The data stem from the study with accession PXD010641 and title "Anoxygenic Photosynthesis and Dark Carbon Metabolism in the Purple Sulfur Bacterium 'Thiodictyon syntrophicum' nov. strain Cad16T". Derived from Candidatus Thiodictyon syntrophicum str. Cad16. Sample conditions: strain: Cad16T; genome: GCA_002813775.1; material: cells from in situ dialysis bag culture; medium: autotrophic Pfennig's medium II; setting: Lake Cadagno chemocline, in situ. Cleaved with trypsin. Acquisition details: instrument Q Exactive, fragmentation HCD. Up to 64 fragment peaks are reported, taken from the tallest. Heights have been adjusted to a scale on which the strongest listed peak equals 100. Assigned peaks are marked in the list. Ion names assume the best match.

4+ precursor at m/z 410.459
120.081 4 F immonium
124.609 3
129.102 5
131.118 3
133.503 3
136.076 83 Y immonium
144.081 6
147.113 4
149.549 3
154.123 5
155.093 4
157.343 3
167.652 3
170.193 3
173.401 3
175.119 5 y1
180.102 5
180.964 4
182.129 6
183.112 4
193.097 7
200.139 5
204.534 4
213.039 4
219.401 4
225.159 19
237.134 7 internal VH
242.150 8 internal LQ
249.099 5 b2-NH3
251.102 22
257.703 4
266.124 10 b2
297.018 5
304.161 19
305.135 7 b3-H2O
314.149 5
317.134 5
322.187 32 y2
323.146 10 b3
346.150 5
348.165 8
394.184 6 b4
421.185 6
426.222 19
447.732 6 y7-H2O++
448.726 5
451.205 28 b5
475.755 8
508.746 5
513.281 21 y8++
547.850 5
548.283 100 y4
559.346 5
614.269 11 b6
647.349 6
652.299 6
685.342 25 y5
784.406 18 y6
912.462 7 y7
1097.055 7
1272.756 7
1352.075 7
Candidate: HQGAGYLQVHPEFR
Assignment confidence: 99%
Mods: none
Chemical formula: C74H107N23O20
Intensity explained: 59%
Neutral mass: 1637.807 Da